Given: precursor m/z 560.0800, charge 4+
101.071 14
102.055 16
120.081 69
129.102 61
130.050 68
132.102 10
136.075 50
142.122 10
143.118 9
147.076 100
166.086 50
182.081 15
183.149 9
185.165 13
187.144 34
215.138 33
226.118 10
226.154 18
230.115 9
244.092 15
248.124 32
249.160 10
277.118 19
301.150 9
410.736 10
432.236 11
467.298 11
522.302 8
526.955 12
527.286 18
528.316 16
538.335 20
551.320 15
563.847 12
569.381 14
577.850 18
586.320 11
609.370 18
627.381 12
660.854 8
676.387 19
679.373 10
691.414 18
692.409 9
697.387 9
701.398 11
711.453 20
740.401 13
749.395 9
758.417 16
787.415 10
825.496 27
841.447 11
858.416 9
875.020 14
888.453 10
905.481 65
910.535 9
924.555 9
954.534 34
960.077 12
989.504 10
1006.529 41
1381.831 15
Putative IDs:
1. LPKFKSPSVAVVQPKAAVAATQ (90%)
Calculated mass: 2236.2943 Da
Cleavages seen: 10 of 21
Protein: Electrogenic aspartate/glutamate antiporter SLC25A12, mitochondrial (SLC25A12, O75746)
Position in protein: 657-678
Matched peaks:
- Q immonium, 101.07
- F immonium, 120.08
- y1-NH3, 130.05
- y1, 147.08
- a2, 183.15
- y2-H2O, 230.12
- y2, 248.12
- y3-H2O, 301.15
- internal PKAAV, 467.30
- b10++, 528.32
- internal PKAAVA, 538.34
- b11++, 577.85
- b12++, 627.38
- y20+++, 676.39
- b13++, 691.41
- b17++, 875.02
- b18++, 924.56
- b19++, 960.08
- b13, 1381.83

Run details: organism=Homo sapiens. Conditions of this sample: material: prefrontal cortex, sarkosyl-insoluble filament extract; clinical group: FTLD-TDP type C; extract: sarkosyl-insoluble, chymotrypsin digest; fraction: 4. For digestion, chymotrypsin was used. Measured on Q Exactive Plus (HCD).